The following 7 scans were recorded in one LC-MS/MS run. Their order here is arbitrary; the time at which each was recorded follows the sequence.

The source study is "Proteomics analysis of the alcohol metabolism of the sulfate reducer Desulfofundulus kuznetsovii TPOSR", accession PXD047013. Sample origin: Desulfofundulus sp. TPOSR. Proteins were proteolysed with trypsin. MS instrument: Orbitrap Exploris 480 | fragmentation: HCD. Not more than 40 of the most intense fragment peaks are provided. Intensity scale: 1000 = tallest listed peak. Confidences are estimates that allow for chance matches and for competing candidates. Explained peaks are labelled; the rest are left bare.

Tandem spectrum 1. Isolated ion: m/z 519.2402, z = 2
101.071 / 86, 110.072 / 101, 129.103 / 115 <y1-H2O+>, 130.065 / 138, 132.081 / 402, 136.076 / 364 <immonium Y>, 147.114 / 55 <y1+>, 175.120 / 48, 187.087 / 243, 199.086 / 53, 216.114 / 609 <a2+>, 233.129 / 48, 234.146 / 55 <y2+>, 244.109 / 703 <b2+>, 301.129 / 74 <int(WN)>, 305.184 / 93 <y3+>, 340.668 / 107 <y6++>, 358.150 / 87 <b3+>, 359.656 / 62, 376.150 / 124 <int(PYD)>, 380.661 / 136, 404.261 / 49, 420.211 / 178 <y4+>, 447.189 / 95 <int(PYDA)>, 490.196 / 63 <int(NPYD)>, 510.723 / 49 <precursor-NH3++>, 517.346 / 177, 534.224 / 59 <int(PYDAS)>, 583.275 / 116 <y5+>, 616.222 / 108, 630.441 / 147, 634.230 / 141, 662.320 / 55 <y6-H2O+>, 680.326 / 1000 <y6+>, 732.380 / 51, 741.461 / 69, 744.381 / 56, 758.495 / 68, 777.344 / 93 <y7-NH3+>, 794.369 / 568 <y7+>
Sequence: GWNPYDASK
Probability correct: 99%
Also possible: n/a
Elution time: 21.4 minutes

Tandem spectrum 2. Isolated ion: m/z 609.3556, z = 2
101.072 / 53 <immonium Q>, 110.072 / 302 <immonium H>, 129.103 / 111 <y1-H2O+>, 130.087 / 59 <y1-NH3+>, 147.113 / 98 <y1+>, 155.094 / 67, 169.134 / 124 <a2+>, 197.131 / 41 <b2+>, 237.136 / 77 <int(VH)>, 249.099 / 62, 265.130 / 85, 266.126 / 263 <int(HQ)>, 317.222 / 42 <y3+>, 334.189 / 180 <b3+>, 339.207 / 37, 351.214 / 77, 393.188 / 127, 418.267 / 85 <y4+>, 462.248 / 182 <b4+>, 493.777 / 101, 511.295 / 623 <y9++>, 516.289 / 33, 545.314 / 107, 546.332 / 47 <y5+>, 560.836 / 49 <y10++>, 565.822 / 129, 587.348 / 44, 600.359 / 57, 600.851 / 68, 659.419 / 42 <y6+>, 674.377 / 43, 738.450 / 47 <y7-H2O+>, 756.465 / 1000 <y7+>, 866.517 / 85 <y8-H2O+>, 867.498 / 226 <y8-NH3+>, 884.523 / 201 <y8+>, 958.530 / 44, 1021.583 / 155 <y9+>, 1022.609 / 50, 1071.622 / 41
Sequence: PVHQPLQTGLK
Probability correct: 99%
Also possible: n/a
Elution time: 10.9 minutes

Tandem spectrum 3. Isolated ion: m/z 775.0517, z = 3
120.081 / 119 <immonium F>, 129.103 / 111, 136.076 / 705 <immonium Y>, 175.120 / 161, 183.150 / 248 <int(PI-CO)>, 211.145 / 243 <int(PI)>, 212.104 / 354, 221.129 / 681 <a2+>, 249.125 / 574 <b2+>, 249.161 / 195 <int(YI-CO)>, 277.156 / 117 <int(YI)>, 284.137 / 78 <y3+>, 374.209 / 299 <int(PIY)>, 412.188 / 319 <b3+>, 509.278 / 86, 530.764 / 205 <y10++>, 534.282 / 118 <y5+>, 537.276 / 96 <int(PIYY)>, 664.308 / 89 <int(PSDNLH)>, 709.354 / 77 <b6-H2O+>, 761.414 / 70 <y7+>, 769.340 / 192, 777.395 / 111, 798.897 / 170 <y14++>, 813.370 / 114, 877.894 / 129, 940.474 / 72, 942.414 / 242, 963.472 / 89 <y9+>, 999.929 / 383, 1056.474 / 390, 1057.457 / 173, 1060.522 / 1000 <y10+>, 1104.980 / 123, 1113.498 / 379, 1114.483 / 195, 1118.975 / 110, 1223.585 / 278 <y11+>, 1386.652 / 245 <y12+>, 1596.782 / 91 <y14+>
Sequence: TFYITTPIYYPSDNLHIGHA
Probability correct: 99%
Also possible: n/a
Elution time: 36.7 minutes

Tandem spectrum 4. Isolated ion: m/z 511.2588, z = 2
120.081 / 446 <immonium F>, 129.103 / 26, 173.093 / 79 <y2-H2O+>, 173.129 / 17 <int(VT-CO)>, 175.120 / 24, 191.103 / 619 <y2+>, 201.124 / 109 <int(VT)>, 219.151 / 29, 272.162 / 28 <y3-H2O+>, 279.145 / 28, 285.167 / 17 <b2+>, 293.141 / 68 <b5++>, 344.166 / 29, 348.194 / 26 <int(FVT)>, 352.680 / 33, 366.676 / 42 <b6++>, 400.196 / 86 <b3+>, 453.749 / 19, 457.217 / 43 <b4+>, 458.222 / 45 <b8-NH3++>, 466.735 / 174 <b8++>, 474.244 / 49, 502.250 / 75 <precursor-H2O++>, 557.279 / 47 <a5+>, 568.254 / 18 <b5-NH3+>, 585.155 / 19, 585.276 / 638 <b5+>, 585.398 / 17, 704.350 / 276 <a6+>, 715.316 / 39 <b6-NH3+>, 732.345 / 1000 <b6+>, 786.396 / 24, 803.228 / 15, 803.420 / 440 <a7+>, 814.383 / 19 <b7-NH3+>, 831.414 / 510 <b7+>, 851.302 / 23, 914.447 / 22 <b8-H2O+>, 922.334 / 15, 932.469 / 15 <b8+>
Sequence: RQDGQFVTA
Probability correct: 99%
Also possible: n/a
Elution time: 15.0 minutes

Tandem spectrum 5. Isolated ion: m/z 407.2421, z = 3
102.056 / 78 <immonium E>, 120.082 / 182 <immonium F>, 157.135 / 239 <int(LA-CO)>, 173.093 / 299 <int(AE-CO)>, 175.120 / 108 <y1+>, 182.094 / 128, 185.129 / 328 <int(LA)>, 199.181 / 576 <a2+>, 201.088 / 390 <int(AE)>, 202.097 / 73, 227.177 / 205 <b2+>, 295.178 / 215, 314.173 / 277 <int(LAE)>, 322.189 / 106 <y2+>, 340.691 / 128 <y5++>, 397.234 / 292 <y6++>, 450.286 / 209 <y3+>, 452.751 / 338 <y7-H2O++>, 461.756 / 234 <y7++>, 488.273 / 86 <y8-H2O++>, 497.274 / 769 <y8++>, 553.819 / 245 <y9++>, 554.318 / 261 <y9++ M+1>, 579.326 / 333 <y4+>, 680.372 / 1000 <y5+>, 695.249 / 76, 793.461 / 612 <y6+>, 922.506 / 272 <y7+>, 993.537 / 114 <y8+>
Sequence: ILAELTEKFR
Probability correct: 99%
Also possible: n/a
Elution time: 35.7 minutes

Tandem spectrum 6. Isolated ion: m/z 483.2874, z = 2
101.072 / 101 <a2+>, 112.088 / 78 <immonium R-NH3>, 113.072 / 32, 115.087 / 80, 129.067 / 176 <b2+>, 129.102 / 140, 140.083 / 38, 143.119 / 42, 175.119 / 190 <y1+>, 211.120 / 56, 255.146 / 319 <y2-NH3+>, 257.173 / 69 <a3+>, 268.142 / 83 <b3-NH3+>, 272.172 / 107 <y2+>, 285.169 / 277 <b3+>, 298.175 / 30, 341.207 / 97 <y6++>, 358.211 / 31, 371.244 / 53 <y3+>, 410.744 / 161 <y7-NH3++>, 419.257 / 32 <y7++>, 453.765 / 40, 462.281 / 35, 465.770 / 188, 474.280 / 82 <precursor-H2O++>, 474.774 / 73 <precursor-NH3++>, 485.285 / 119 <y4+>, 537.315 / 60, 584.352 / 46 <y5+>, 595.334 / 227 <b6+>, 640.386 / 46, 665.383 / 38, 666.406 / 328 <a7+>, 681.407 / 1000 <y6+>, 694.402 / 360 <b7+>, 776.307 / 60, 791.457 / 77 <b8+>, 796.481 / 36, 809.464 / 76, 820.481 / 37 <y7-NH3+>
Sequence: GARPVNVPR
Probability correct: 99%
Also possible: n/a
Elution time: 9.8 minutes

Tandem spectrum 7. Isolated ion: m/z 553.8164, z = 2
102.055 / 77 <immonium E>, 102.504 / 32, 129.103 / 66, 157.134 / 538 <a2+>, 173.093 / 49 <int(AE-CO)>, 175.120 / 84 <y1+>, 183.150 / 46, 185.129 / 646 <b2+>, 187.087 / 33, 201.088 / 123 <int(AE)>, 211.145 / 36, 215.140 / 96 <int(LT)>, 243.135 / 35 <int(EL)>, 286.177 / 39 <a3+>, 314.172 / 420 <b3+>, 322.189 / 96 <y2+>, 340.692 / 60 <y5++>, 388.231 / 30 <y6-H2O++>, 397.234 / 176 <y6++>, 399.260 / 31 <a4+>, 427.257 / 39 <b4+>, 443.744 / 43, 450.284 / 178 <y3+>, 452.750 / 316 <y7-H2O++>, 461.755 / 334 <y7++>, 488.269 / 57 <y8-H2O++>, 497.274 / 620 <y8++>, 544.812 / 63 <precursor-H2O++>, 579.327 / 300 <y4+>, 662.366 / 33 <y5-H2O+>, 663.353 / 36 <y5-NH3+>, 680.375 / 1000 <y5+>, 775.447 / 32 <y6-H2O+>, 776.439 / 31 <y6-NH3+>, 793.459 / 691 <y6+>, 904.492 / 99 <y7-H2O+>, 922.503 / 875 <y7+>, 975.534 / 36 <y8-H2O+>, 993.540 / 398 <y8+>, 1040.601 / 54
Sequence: LAELTEKFR
Probability correct: 99%
Also possible: n/a
Elution time: 35.7 minutes